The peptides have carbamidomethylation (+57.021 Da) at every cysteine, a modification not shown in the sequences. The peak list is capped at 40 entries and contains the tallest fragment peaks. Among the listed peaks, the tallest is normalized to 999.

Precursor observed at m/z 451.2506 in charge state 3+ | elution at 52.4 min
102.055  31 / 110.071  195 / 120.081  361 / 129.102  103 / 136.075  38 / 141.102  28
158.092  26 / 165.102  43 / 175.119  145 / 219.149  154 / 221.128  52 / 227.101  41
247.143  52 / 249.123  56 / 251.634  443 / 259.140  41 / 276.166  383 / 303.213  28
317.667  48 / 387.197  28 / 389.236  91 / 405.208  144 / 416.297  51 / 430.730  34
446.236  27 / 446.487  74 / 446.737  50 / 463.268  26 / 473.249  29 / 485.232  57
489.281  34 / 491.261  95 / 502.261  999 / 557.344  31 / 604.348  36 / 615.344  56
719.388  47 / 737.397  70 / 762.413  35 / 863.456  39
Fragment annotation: 175.119 y1 +R; 276.166 y2 +T; 405.208 y3 +E; 502.261 y4 +P; 251.634 y4++; 615.344 y5 +L; 762.413 y6 +F; 863.456 y7 +T; 247.143 b2 +VF; 489.281 b3 +K(gg); 737.397 b5 +TF; 158.092 y1-NH3; 259.140 y2-NH3; 387.197 y3-H2O; 485.232 y4-NH3; 719.388 b5-H2O; 219.149 a2; 221.128 TF-CO internal; 227.101 PE internal; 249.123 TF internal; 473.249 FK(gg)T-H2O internal; 491.261 FK(gg)T internal; 604.348 K(gg)TFL internal; 102.055 Imm-E; 120.081 Imm-F
Leading candidate: VFK(gg)TFLPETR
Estimated confidence: secure, 99%
Modified residues: a diglycine remnant of ubiquitin on K3
Theoretical neutral mass: 1350.7296 Da
Share of listed intensity explained: 80%
Cleavages seen: 8 of 9
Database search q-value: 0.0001
Protein's organism: Mus musculus
Stretches of unproven order: V1-F2

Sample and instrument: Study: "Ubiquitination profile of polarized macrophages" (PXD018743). Source organism: Mus musculus. Sample conditions: material: macrophages; treatment: lipopolysaccharide; extract: K-ε-GG ubiquitin remnant peptide enrichment. The proteins underwent trypsin digestion. Mass spectrometer Q Exactive, fragmentation HCD.